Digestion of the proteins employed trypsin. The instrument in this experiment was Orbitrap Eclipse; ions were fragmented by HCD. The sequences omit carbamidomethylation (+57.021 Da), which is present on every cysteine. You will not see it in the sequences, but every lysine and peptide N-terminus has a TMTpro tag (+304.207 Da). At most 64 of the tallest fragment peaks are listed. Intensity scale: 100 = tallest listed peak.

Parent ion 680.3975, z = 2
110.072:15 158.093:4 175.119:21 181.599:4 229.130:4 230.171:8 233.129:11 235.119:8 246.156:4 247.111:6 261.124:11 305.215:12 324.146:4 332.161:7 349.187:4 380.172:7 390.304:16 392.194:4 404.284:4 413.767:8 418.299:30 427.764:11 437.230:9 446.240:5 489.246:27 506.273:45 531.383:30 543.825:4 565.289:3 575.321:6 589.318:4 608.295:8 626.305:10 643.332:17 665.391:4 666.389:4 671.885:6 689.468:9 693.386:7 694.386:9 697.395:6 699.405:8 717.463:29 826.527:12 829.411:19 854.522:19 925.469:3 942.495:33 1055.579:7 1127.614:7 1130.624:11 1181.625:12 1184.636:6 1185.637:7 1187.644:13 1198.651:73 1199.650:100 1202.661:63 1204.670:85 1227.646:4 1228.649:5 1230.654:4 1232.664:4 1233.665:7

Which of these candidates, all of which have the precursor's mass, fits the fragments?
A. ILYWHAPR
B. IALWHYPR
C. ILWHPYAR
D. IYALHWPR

Option C. Matched ions (b and y): 5 for A, 3 for B, 11 for C and 3 for D.

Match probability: 99%
Assigned peaks: {"y4": 506.27, "y7": 942.50, "b2": 531.38, "b1": 418.30, "b3": 717.46, "y4-NH3": 489.25, "y1": 175.12, "y6": 829.41, "b4": 854.52, "y5": 643.33, "a1": 390.30, "imm(H)": 110.07, "cleaved tag": 305.22, "a4": 826.53, "b4 2+": 427.76, "y5-NH3": 626.31, "int. LWH": 437.23, "a3": 689.47, "int. PYA": 332.16, "parent-NH3 2+": 671.89, "y2-NH3": 229.13, "y3-NH3": 392.19, "y2": 246.16, "y1-NH3": 158.09, "y7-NH3": 925.47}